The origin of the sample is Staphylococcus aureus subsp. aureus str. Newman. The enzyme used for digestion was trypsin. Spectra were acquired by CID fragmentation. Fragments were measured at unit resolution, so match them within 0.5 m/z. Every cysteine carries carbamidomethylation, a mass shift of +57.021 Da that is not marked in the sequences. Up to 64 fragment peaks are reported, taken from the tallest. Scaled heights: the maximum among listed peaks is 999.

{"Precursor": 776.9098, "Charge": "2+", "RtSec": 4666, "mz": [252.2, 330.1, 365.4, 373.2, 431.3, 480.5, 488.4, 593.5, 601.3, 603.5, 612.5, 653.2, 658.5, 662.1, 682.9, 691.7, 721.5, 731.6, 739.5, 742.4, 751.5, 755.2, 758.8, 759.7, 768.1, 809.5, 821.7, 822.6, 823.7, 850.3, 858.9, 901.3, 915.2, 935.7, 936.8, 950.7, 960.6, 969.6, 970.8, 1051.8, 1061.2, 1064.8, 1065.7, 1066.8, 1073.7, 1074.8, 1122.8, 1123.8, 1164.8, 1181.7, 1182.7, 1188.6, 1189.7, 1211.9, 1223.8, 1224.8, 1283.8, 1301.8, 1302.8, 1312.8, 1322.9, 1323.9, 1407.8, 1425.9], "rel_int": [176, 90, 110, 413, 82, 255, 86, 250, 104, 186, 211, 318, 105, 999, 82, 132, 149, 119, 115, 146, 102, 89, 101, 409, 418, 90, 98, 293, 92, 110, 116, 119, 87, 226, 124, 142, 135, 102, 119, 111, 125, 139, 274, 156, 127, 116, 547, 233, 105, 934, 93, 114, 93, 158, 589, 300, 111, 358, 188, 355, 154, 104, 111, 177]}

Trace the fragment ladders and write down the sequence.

Precursor: m/z 776.9098; charge: 2+; neutral mass: 1551.805 Da.

y-ion ladder, read starting at the C-terminus, from H2O plus a proton (19.018):
y(n) 252.2: +233.2 = a gap, not read here
y(n) 365.4: +113.2 = L/I
y(n) 480.5: +115.1 = D
y(n) 593.5: +113.0 = L/I
y(n) 721.5: +128.0 = K/Q
y(n) 822.6: +101.1 = T
y(n) 950.7: +128.1 = K/Q
y(n) 1065.7: +115.0 = D
y(n) 1122.8: +57.1 = G
y(n) 1223.8: +101.0 = T
y(n) 1322.9: +99.1 = V
Beyond the last y ion, up to the whole peptide (MH+): 229.9 = maybe D + D, or E + T, or M + V; order not shown

b series from the N-terminal end, starting value H+ (1.007):
b(n) 431.3: +430.3 = a gap, not read here
b(n) 488.4: +57.1 = G
b(n) 603.5: +115.1 = D
b(n) 731.6: +128.1 = K/Q
b(n) 960.6: +229.0 = maybe D + N, or K/Q + T; order not shown
b(n) 1073.7: +113.1 = L/I
b(n) 1188.6: +114.9 = D
b(n) 1301.8: +113.2 = L/I
Spacing between the final b ion and MH+ minus water: 233.0 = a gap, not read here

Reading, N- to C-terminus: <gap 229.9>VTGD(K/Q)T(K/Q)LDL<gap 233.2> (unresolved stretches are given as masses). Each L may be isoleucine.

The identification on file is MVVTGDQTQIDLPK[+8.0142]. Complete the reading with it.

229.9 Da is MV, whose residues add up to 230.109.
233.2 Da is PK[+8.0142], whose residues add up to 233.162.
Whole peptide: calculated 1551.806 Da, measured 1551.805.

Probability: 99%
Assignments:
252.2 → y2
365.4 → y3
431.3 → b4
480.5 → y4
488.4 → b5
593.5 → y5
603.5 → b6
612.5 → y11(2+)
653.2 → y12-H2O(2+)
662.1 → y12(2+)
721.5 → y6
731.6 → b7
768.1 → precursor-H2O(2+)
822.6 → y7
823.7 → y7 13C
950.7 → y8
960.6 → b9
1065.7 → y9
1066.8 → y9 13C
1073.7 → b10
1122.8 → y10
1123.8 → y10 13C
1188.6 → b11
1189.7 → b11 13C
1223.8 → y11
1224.8 → y11 13C
1283.8 → b12-H2O
1301.8 → b12
1302.8 → b12 13C
1322.9 → y12
1323.9 → y12 13C